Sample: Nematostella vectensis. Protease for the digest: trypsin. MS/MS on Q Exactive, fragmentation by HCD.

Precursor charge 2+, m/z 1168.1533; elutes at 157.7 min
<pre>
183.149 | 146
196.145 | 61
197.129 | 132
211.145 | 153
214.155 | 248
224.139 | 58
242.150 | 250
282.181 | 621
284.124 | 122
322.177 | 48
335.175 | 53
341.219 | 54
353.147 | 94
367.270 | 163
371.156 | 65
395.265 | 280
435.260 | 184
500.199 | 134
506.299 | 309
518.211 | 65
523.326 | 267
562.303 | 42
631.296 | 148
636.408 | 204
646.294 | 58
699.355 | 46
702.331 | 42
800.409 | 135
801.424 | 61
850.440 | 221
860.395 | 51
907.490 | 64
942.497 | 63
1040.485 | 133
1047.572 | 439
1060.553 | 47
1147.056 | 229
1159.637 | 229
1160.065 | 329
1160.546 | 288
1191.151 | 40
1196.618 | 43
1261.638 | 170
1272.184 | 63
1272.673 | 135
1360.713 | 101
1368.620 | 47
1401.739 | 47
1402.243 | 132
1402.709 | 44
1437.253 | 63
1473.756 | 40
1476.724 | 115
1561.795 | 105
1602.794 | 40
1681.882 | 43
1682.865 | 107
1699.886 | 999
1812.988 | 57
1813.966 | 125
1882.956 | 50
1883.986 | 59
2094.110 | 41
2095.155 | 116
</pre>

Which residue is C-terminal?
K = lysine.

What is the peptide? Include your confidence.
QIPLALPELVSNFITHNLGMK
How sure: 90%

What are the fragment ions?
335.175  y3
562.303  y5
699.355  y6
800.409  y7
1060.553  y9
1261.638  y11
1360.713  y12
1699.886  y15
850.440  y15(2+)
1812.988  y16
1883.986  y17
942.497  y17(2+)
2094.110  y19
1047.572  y19(2+)
242.150  b2
523.326  b5
636.408  b6
1681.882  y15-18
1682.865  y15-17
224.139  b2-18
322.177  b3-17
435.260  b4-17
506.299  b5-17
214.155  a2
1159.637  precursor-17(2+)
183.149  internal IP-28
211.145  internal IP
282.181  internal PLA
395.265  internal IPLA

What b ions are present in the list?
b2, b5 and b6.

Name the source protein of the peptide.
Spermatogenesis-associated protein 20-like TRX domain-containing protein (NEMVEDRAFT_v1g171824, A7SLB5), residues 632 to 652.